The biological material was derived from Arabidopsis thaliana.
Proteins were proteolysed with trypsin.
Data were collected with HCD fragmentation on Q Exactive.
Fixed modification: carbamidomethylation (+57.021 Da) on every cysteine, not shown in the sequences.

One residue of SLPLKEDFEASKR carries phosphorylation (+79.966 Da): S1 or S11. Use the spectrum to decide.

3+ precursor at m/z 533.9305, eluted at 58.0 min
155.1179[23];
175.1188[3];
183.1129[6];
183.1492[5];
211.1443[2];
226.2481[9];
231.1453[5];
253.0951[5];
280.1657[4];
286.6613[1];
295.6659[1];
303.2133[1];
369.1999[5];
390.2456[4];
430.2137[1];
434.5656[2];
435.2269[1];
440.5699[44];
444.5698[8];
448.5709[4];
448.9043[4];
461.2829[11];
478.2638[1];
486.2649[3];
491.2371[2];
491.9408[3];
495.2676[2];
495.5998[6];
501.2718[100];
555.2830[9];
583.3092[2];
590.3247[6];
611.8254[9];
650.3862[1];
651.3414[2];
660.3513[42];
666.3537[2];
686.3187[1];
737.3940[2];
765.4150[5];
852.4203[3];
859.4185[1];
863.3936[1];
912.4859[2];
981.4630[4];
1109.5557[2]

The fragment evidence, y4 at 461.2829, y9++ at 555.2830 and y11++ at 660.3513, agrees with S1 but not with S11. The modification is assigned to S1: S(+79.97)LPLKEDFEASKR.

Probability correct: 0.99
Marked peaks: 501.2718 prec-H3PO4+++ | 440.5699 y11+++ | 660.3513 y11++ | 461.2829 y4 | 555.2830 y9++ | 611.8254 y10++ | 183.1129 b2-H3PO4 | 590.3247 y5 | 369.1999 y6++ | 765.4150 b7-H3PO4 | 253.0951 a2 | 183.1492 LP-CO internal | 231.1453 y4++ | 390.2456 y3 | 981.4630 y8 | 280.1657 b3-H3PO4 | 175.1188 y1 | 852.4203 y7 | 1109.5557 y9 | 737.3940 y6 | 211.1443 LP internal | 583.3092 PLKED internal | 491.2371 y8++ | 651.3414 y11-H2O++ | 912.4859 b8-H3PO4 | 286.6613 y5-H2O++ | 478.2638 y12+++ | 863.3936 b7 | 303.2133 y2 | 295.6659 y5++ | 650.3862 b6-H3PO4